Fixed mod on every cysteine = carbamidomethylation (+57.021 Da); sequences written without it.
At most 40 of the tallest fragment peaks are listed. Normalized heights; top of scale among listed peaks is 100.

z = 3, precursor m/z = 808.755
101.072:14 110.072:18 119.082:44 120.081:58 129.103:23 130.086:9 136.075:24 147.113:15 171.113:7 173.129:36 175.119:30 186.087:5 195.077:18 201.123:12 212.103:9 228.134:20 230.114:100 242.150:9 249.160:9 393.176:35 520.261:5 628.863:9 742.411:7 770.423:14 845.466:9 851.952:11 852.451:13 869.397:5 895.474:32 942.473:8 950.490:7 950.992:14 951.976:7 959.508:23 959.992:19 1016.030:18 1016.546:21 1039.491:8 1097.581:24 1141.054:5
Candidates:
1) TQYLQSYGPEHLLTFSNLRR selected as M+1: 90%
Modified residues: none; Chemical formula: C109H167N31O32; Monoisotopic mass: 2422.2393 Da; Cleavages seen: 8 of 19; Taxon: Homo sapiens; Residues whose order the peaks leave open: T1-Q2, G8-E10, H11-R19
Fragment annotation: 230.11 is b2, 120.08 is F immonium, 393.18 is b3, 895.47 is y15++, 175.12 is y1, 136.08 is Y immonium, 1097.58 is y18++, 959.51 is y16++, 228.13 is int(NL), 110.07 is H immonium, 1016.03 is y17++, 101.07 is Q immonium, 950.99 is y16-NH3++, 770.42 is y13++, 852.45 is y14++ M+1, 851.95 is y14++, 212.10 is b2-H2O, 242.15 is int(LQ), 628.86 is y10++, 950.49 is y16-H2O++

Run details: The analysed material came from Homo sapiens. Recorded for this sample: material: colon tissue; method: LC-MS/MS, Q Exactive HF. Peptides were generated by digestion with trypsin. Fragmentation type: HCD.